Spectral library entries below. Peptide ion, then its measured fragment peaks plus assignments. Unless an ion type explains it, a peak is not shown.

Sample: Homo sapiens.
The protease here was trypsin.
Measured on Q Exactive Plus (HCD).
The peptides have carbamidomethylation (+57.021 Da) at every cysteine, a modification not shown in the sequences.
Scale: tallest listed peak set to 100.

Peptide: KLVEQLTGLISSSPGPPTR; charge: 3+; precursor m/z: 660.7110
101.071	16	immonium Q
102.055	14	immonium E
175.119	39	y1
235.640	15	y4^2+
312.676	21	y6^2+
470.272	17	y4
527.296	20	y5
624.346	100	y6
798.413	28	y8
869.511	38	b8
885.442	56	y9
982.593	48	b9
Assignment confidence: 0.99

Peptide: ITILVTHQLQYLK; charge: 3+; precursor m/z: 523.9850
101.071	8	immonium Q
110.071	24	immonium H
129.102	34	y1-18
130.086	26	y1-17
136.076	27	immonium Y
147.113	41	y1
187.144	100	a2
197.128	16	b2-18
199.180	29	int(IL-28)
215.139	77	b2
227.175	29	int(IL)
239.114	12	int(TH)
260.196	16	y2
310.213	9	b3-18
328.223	17	b3
423.261	12	y3
465.263	20	y7^2+
515.788	20	y8^2+
551.322	10	y4
565.323	13	y9^2+
621.863	19	y10^2+
664.405	17	y5
775.437	7	y6-17
792.461	23	y6
929.520	20	y7
1030.567	32	y8
1129.637	15	y9
Assignment confidence: 0.99